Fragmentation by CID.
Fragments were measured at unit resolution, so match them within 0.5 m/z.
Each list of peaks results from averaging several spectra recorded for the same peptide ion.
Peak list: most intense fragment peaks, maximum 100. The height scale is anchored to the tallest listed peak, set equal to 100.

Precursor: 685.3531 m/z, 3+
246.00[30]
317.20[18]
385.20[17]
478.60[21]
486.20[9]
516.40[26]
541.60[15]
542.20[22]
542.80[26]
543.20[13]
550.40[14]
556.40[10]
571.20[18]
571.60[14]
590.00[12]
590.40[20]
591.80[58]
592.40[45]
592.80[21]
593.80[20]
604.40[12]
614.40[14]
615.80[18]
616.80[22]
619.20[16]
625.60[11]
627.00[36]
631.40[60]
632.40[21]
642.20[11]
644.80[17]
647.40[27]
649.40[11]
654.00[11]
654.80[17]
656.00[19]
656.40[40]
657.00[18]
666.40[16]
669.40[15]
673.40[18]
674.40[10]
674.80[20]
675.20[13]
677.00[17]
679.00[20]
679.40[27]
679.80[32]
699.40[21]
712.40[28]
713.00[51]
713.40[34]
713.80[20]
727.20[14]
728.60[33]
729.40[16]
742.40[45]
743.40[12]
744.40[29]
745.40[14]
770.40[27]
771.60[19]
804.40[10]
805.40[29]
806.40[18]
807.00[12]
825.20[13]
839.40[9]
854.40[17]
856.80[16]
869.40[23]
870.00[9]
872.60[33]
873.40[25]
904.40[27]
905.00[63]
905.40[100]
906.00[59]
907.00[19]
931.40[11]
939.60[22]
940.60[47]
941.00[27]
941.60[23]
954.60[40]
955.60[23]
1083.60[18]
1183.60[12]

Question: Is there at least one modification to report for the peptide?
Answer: None to report.

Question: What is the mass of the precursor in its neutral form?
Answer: 2053.037 Da, found by subtracting 1.00728 from the m/z and multiplying the difference by 3.

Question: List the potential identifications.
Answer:
* IMPTQQQQQVQLDAQAAR (confidence 99%)

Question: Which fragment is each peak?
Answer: 246.00: y2 +AR, 317.20: y3 +A, 516.40: y5 +AQ, 631.40: y6 +D, 744.40: y7 +L, 872.60: y8 +Q, 550.40: y10++ +QV, 742.40: y13++ +QQQ, 571.20: b5, 699.40: b6 +Q, 1083.60: b9 +QQQ, 591.80: b10++ +V, 656.00: b11++ +Q, 712.40: b12++ +L, 805.40: b14++ +DA, 869.40: b15++ +Q, 905.00: b16++ +A, 940.60: b17++ +A, 614.40: y11++ or y6-NH3, 679.80: p-H2O+++, 632.40: y6 iso1, 745.40: y7 iso1

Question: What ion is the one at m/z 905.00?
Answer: m/z 905.00 is due to b16++, that is, the first 16 residues (IMPTQQQQQVQLDAQA), charge 2+.

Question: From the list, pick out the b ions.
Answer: b5, b6, b9, b10, b11, b12, b14, b15, b16 and b17.

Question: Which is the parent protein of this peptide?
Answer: Toll-interacting protein (tollip, Q7ZV43), residues 24 to 41.